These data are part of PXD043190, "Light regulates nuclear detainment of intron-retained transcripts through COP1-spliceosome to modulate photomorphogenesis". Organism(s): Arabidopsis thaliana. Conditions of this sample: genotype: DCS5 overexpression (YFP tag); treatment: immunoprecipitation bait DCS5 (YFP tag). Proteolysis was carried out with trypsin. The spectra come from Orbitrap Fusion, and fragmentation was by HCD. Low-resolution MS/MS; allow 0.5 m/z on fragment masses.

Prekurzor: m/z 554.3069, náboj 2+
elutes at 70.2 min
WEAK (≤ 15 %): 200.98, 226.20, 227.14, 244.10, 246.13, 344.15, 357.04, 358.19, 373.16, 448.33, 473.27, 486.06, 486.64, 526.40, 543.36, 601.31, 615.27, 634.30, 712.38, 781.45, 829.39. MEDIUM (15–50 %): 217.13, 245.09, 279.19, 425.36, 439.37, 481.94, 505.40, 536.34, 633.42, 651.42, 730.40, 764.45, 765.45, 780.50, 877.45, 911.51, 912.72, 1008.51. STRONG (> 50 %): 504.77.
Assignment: VPFLDKEFL
P(correct): 50%
Not ruled out: VPFLDKEFI 50%
Leucine and isoleucine cannot be told apart here.
Annotation, taking the likeliest candidate: 279.19 (y_2); 536.34 (y_4); 651.42 (y_5); 764.45 (y_6); 911.51 (y_7); 1008.51 (y_8); 504.77 (y_8 2+); 344.15 (b_3); 829.39 (b_7); 633.42 (y_5-H2O); 439.37 (b_4-H2O); 765.45 (y_6 isotope)